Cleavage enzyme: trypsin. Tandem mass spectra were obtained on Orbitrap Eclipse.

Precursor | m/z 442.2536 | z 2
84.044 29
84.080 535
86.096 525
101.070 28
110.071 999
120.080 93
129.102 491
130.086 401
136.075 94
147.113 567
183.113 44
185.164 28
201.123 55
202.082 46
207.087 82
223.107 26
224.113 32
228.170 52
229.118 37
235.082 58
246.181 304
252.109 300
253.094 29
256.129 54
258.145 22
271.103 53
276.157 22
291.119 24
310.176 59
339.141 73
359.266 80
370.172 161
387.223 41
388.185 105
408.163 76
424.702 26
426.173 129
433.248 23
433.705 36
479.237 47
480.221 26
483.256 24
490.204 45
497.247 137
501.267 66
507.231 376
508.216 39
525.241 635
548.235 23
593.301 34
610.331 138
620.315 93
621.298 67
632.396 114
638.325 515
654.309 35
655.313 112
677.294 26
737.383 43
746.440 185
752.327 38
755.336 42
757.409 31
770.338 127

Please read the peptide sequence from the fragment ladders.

From precursor m/z 442.2536 and charge 2+, the neutral mass comes to 882.493 Da.

Take water plus a proton (19.018) as the start and read the y series from the C-terminus:
y1 147.113: +128.095 = K
y2 246.181: +99.068 = V
y3 359.266: +113.085 = L/I
y? 632.396: +273.130 = a gap that may be C(+57.02) + L/I, or S + W (this step gives no order)
y? 746.440: +114.044 = N
Interval from the last y ion to the full peptide (MH+): 137.06 = H

b ladder (N-terminus first), start = proton (1.007):
b2 252.109: +251.102 = a gap that may be H + N (this step gives no order)
b3 339.141: +87.032 = S
b4 426.173: +87.032 = S
b5 525.241: +99.068 = V
b6 638.325: +113.084 = L/I
End of the b ladder to MH+ - H2O: 227.16 = a gap that may be K + V (this step gives no order)

So the match is HNSSVIVK, and its mass works out to 882.492 Da. Note that the steps do not separate L from I.

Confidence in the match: 99%
Assignments: 84.080 [immonium K-NH3] | 86.096 [immonium L/I] | 110.071 [immonium H] | 129.102 [y_1-H2O] | 130.086 [y_1-NH3] | 147.113 [y_1] | 202.082 [int. NS] | 224.113 [a_2] | 228.170 [y_2-H2O] | 235.082 [b_2-NH3] | 246.181 [y_2] | 252.109 [b_2] | 339.141 [b_3] | 359.266 [y_3] | 387.223 [int. SSVI] | 388.185 [int. NSSV] | 408.163 [b_4-H2O] | 426.173 [b_4] | 433.248 [precursor-H2O^2] | 497.247 [a_5] | 507.231 [b_5-H2O] | 508.216 [b_5-NH3] | 525.241 [b_5] | 610.331 [a_6] | 620.315 [b_6-H2O] | 621.298 [b_6-NH3] | 632.396 [y_6] | 638.325 [b_6] | 746.440 [y_7]